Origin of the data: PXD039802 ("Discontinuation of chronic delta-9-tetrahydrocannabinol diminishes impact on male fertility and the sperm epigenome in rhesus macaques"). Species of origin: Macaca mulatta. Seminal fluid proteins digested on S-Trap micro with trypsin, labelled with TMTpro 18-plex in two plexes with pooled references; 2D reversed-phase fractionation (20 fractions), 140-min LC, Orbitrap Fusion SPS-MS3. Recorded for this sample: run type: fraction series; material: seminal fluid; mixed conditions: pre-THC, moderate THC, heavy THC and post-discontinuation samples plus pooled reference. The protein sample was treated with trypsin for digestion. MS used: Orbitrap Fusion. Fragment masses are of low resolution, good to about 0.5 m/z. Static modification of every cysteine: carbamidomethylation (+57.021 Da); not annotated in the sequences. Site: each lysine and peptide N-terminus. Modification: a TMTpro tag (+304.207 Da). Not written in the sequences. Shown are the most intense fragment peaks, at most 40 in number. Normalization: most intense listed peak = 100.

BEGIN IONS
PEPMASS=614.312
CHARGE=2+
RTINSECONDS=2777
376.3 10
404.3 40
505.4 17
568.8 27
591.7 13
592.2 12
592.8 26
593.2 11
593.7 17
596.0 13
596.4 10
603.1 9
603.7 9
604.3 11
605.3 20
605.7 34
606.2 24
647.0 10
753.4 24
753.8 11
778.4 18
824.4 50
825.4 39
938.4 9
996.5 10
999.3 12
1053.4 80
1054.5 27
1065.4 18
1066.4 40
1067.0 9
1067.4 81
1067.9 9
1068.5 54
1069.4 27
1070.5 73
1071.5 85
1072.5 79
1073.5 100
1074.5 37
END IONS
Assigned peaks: y(6) = 824.4, b(1) = 404.3, b(2) = 505.4, b(4) = 778.4, b(5) = 938.4, b(6) = 1053.4, y(4)-H2O = 592.2, a(1) = 376.3, parent-H2O++ = 605.7, b(6) M+1 = 1054.5
Best candidate: VTLCCDR (near certain, 99%)
Modified residues: only the fixed ones
Monoisotopic mass: 1226.6072 Da
Intensity explained: 25%
Bonds covered: 5 of 6
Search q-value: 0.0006
Taxon: Macaca mulatta
Neutral mass: 1226.609 Da